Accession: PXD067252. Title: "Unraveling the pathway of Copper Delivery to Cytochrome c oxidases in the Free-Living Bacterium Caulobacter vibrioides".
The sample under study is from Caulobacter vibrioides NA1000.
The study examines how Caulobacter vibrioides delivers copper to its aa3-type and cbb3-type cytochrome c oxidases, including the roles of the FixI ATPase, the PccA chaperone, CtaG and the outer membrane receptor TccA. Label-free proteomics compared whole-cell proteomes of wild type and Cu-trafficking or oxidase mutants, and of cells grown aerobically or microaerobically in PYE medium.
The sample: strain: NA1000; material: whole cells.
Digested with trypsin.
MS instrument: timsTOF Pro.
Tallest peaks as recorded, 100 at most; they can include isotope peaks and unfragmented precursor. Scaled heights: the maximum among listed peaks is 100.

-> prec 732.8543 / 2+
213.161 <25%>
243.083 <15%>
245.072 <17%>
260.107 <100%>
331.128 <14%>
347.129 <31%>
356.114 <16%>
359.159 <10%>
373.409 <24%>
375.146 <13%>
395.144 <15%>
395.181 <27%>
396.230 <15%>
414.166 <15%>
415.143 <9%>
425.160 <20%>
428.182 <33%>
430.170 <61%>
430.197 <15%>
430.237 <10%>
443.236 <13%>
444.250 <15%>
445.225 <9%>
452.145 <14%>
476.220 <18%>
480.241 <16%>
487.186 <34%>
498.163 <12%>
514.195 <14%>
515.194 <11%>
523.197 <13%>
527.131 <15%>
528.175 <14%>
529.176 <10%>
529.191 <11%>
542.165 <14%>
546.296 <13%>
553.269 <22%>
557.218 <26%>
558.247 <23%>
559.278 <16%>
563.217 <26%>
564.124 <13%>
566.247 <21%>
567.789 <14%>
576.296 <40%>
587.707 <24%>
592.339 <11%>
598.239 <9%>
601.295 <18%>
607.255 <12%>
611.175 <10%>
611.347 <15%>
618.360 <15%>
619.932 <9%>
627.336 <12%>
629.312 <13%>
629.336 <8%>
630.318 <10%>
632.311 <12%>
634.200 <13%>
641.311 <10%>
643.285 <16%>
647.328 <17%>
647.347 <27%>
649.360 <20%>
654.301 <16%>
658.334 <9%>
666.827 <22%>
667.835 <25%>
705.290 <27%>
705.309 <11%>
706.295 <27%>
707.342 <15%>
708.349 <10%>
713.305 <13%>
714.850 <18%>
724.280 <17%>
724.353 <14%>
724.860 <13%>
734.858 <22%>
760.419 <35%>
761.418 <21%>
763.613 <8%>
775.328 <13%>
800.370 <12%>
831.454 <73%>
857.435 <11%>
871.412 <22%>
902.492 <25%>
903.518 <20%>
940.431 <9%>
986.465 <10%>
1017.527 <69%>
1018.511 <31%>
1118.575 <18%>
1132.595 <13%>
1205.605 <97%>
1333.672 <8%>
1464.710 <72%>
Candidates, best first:
1. MQSTDAALAEQATK	firm, 99%
Modified residues: none; Explained intensity: 42%; Bonds covered: 9 of 13; From protein: 17 kDa surface antigen (CCNA_00359, A0A0H3C5P3); Position in protein: 94-107; Observed mass: 1463.694 Da; Order taken from the database: E10-K14
Ions assigned: 576.296 y5 | 647.328 y6 | 760.419 y7 | 831.454 y8 | 902.492 y9 | 1017.527 y10 | 1118.575 y11 | 1205.605 y12 | 1333.672 y13 | 260.107 b2 | 563.217 b5 | 705.290 b7 | 430.237 y4-NH3 | 559.278 y5-NH3 | 629.336 y6-H2O | 443.236 y9-NH3²⁺ | 658.334 y13-H2O²⁺ | 243.083 b2-NH3 | 430.170 b4-H2O | 800.370 b8-H2O | 871.412 b9-H2O | 724.353 prec-NH3²⁺ | 1464.710 prec | 359.159 internal-TDAA | 430.197 internal-EQAT | 724.860 prec-NH3²⁺+i | 761.418 y7+i